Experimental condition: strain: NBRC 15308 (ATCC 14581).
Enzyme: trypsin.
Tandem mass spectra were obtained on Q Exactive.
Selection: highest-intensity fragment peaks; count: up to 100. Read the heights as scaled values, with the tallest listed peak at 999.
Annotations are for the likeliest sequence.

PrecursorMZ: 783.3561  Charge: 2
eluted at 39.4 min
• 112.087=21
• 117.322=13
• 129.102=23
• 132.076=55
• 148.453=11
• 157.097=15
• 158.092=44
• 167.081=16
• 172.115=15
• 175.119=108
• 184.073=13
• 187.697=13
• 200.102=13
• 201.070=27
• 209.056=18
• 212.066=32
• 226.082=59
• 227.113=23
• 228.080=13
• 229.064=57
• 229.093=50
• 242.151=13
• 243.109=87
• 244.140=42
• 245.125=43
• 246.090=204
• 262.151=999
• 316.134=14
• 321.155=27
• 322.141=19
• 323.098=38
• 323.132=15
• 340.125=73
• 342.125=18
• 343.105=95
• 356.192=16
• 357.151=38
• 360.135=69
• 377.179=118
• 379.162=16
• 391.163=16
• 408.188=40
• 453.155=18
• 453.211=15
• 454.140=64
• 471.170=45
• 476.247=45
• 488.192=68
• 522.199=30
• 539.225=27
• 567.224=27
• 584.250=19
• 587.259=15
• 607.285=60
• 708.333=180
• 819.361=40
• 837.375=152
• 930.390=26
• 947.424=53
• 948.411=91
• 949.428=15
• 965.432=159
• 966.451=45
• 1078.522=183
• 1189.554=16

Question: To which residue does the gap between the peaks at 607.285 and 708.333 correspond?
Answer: That is a gap of 101.048, so it matches threonine (T) (residue mass 101.048).

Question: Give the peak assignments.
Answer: 175.119 (y1); 262.151 (y2); 377.179 (y3); 476.247 (y4); 607.285 (y5); 708.333 (y6); 837.375 (y7); 965.432 (y8); 1078.522 (y9); 246.090 (b2); 360.135 (b3); 488.192 (b4); 158.092 (y1-NH3); 244.140 (y2-H2O); 245.125 (y2-NH3); 819.361 (y7-H2O); 947.424 (y8-H2O); 948.411 (y8-NH3); 228.080 (b2-H2O); 229.064 (b2-NH3); 342.125 (b3-H2O); 343.105 (b3-NH3); 471.170 (b4-NH3); 584.250 (b5-NH3); 229.093 (internal-NN); 242.151 (internal-QL); 243.109 (internal-NQ); 356.192 (internal-NQL); 357.151 (internal-NNQ); 112.087 (R-NH3 immonium)

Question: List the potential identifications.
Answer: MNNQLQETMVDSR (prob. 99%)

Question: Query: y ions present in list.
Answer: y1, y2, y3, y4, y5, y6, y7, y8 and y9.

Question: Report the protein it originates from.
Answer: Peptide chain release factor 3 (prfC, A0A0B6A5U2), residues 1 to 13.

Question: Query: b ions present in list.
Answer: b2, b3 and b4.